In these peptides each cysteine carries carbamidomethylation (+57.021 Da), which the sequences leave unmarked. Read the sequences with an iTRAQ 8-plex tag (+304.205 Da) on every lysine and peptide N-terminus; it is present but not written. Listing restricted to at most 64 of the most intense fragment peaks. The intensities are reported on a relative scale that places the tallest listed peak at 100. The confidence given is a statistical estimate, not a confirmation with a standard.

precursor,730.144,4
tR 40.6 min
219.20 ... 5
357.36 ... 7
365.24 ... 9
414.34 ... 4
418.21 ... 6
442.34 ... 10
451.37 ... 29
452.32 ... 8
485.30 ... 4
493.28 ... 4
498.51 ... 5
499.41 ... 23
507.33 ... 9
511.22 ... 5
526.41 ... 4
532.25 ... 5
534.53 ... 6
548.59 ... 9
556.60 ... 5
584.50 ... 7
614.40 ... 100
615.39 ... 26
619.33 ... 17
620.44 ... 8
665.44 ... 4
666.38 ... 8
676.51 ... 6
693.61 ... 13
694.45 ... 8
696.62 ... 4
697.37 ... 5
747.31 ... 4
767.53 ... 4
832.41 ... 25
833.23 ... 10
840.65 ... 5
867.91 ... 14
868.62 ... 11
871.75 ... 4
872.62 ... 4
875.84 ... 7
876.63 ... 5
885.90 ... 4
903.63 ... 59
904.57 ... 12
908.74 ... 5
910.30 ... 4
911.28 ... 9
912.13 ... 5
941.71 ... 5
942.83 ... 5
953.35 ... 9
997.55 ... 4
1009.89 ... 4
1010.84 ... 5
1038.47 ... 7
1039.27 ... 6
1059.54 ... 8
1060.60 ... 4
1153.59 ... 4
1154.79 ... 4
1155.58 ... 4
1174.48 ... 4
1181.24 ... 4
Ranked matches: no reliable match

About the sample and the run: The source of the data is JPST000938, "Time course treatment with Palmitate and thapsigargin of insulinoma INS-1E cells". Material from Rattus rattus was analysed. Sample details: material: INS-1E insulinoma cells; strain: INS-1E. Digestion of the proteins employed trypsin. Tandem mass spectra were obtained on LTQ Orbitrap Velos by means of CID fragmentation. Fragment tolerance: 0.5 m/z.